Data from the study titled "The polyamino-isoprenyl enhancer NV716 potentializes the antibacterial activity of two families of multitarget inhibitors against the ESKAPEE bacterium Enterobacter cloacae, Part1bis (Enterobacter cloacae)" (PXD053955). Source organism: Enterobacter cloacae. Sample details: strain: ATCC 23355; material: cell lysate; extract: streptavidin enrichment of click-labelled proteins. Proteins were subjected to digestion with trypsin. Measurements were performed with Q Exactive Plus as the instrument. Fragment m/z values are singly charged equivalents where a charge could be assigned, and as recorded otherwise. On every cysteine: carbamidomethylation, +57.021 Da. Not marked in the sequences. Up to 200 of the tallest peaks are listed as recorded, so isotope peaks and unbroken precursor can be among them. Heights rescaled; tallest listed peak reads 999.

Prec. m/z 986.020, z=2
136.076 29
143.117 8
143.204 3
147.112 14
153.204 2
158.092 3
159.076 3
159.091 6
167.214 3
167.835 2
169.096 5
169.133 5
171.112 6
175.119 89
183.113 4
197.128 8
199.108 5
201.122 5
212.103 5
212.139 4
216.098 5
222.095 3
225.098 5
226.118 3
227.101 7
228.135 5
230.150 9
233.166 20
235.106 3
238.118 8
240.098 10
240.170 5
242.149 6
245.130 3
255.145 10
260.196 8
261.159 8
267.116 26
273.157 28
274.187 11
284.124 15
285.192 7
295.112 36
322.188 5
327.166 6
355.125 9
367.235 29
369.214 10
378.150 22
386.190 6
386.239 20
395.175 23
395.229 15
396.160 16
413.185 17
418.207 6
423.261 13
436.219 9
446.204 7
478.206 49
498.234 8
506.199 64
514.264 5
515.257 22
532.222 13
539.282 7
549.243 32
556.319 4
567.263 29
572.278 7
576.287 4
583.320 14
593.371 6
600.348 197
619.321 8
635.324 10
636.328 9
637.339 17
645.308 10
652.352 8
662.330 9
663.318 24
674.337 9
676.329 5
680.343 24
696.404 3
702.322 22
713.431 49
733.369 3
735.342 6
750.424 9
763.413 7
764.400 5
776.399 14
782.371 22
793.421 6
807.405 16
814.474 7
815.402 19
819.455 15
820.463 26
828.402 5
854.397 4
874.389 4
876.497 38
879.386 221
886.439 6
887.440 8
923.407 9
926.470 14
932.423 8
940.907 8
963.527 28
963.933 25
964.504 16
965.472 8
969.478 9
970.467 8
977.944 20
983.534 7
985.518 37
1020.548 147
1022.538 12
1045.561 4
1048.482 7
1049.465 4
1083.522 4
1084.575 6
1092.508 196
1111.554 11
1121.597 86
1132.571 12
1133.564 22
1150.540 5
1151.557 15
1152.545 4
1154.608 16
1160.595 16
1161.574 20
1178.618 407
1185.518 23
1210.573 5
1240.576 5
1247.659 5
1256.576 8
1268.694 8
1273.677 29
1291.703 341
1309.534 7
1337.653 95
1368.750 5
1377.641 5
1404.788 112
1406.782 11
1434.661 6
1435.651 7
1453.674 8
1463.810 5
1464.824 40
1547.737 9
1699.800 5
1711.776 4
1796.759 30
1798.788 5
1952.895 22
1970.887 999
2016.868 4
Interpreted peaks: 175.119 y1, 274.187 y2, 600.348 y5, 713.431 y6, 876.497 y7, 963.527 y8, 1020.548 y9, 1121.597 y10, 1178.618 y11, 1291.703 y12, 1404.788 y13, 295.112 b2, 396.160 b3, 567.263 b4, 680.343 b5, 158.092 y1-NH3, 583.320 y5-NH3, 696.404 y6-NH3, 378.150 b3-H2O, 662.330 b5-H2O, 663.318 b5-NH3, 776.399 b6-NH3, 267.116 a2, 652.352 a5, 143.117 int(LG-CO), 159.076 int(GT), 171.112 int(LG), 199.108 int(PT), 216.098 int(GTG), 228.135 int(QV), 255.145 int(TK(carb)-H2O), 273.157 int(TK(carb)), 285.192 int(K(carb)I), 327.166 int(PTQ), 386.239 int(TK(carb)I), 418.207 int(YTK(carb)-H2O), 436.219 int(YTK(carb)), 136.076 imm(Y)
Suggested sequence: MYTK(carb)ILGTGSYLPTQVR (prob. 85%); else MYTK(carb)IIGTGSYLPTQVR (prob. 5%)
Share of listed intensity explained: 39%
Cleavages seen: 13 of 16
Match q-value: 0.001
Source protein: Beta-ketoacyl-[acyl-carrier-protein] synthase III (fabH, A0A7H8UIN5)
Species: Enterobacter cloacae